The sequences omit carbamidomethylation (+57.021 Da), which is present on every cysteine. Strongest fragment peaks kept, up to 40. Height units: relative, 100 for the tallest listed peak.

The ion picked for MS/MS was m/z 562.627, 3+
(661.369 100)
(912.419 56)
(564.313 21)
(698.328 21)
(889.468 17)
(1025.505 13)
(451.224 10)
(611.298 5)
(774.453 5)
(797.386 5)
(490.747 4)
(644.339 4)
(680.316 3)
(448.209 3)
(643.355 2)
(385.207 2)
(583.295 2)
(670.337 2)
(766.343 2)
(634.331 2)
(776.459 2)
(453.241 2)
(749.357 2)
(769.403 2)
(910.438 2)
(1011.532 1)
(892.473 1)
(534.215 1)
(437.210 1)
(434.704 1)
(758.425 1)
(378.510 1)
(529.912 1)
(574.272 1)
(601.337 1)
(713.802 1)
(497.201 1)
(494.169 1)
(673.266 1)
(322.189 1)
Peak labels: y2 at 322.19; b7-NH3++ at 448.21; y3 at 451.22; y4 at 564.31; a4 at 583.30; b4 at 611.30; y5-H2O at 643.36; y5-NH3 at 644.34; y5 at 661.37; b5-H2O at 680.32; b5 at 698.33; a6 at 769.40; y6 at 774.45; b6 at 797.39; y7 at 889.47; b7 at 912.42; b8 at 1025.51
Proposed sequence: YRQYSVDLPIEFR (0.99)
Modifications: none
Elemental formula: C78H116N20O22
Theoretical neutral mass: 1684.8573 Da
Bond coverage: 8 of 12
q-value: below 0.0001
Order not fixed by the main ion series: Y1-Y4, F12-R13

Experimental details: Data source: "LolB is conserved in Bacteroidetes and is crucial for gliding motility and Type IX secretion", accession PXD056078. The origin of the sample is Flavobacterium johnsoniae. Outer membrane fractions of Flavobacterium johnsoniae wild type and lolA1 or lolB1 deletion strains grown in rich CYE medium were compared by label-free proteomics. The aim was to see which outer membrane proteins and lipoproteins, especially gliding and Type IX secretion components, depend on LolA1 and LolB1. The digesting enzyme was trypsin. MS instrument: timsTOF Pro.